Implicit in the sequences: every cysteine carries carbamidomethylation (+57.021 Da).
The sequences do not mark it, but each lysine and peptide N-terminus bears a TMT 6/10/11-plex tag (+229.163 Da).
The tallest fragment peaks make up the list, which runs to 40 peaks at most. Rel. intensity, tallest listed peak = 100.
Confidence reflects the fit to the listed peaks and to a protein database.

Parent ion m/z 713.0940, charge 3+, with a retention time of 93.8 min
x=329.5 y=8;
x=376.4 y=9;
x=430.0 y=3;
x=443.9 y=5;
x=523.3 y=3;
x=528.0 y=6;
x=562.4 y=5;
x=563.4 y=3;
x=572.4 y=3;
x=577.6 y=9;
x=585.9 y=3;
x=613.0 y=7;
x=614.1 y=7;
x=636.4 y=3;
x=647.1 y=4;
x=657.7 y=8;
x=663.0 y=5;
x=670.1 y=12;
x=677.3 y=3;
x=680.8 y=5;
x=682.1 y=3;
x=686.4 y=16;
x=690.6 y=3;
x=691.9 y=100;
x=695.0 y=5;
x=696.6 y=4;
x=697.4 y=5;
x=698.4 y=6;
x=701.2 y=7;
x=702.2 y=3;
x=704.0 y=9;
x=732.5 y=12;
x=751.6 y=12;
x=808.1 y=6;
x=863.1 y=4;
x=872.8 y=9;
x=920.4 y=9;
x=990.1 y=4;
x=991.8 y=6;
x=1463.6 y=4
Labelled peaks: y1 376.4 | b4^2 443.9 | y2 523.3 | b6^2 528.0 | b7^2 577.6 | b8^2 613.0 | y3 636.4 | b9^2 670.1 | b10^2 751.6 | b11^2 808.1 | b12-H2O^2 872.8
Hits: {"AEKVPAVANYIM[Oxidation]K": "99%"}
Calculated mass: 2136.2585 Da | Error: +0.8 ppm | Cleavages seen: 8 of 12 | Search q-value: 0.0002 | Source protein: Activity-dependent neuroprotector homeobox protein (ADNP, Q9H2P0) | Protein positions: 471-483 | Measured neutral mass: 2136.260 Da

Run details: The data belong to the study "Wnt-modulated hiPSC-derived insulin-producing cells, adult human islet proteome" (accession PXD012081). The sample originates from Homo sapiens. Conditions of this sample: run type: fraction series; material: hiPSC-derived pancreatic endocrine cells and adult pancreatic islets (mixed in TMT pool); extract: basic pH reversed-phase peptide fraction. Peptides were generated by digestion with trypsin. Measured on Orbitrap Fusion (CID). The fragment scans are low resolution (about ±0.5 m/z).